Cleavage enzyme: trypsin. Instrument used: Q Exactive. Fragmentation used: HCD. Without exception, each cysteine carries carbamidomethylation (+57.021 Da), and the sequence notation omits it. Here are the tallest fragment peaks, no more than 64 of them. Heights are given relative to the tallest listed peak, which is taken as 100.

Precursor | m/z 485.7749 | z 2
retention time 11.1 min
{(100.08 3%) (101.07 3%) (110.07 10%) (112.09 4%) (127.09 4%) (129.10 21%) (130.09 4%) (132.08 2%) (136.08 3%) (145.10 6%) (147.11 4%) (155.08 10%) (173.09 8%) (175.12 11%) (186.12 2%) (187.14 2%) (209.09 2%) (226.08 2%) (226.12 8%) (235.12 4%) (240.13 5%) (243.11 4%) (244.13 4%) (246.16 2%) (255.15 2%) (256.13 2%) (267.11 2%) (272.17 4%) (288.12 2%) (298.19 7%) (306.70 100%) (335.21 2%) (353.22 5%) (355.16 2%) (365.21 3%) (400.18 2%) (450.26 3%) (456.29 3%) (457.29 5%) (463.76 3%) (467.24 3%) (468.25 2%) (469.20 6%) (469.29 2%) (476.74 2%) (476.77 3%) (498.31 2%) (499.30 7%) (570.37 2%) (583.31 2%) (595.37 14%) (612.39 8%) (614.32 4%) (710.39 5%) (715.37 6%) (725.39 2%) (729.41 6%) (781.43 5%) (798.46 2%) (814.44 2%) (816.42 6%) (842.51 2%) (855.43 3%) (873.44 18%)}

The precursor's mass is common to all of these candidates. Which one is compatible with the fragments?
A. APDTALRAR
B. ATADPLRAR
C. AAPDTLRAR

Answer B: ATADPLRAR. Number of matched b and y ions: 4 for A, 9 for B and 6 for C.

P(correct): 99%
Fragment matches: 112.09 imm. R-NH3, 145.10 a2, 155.08 b2-H2O, 173.09 b2, 175.12 y1, 226.12 b3-H2O, 244.13 b3, 246.16 y2, 288.12 internal TAD, 298.19 y5-NH3²⁺, 306.70 y5²⁺, 450.26 y8²⁺, 476.77 precursor-H2O²⁺, 498.31 y4-NH3, 595.37 y5-NH3, 612.39 y5, 710.39 y6-NH3, 725.39 b7, 781.43 y7-NH3, 798.46 y7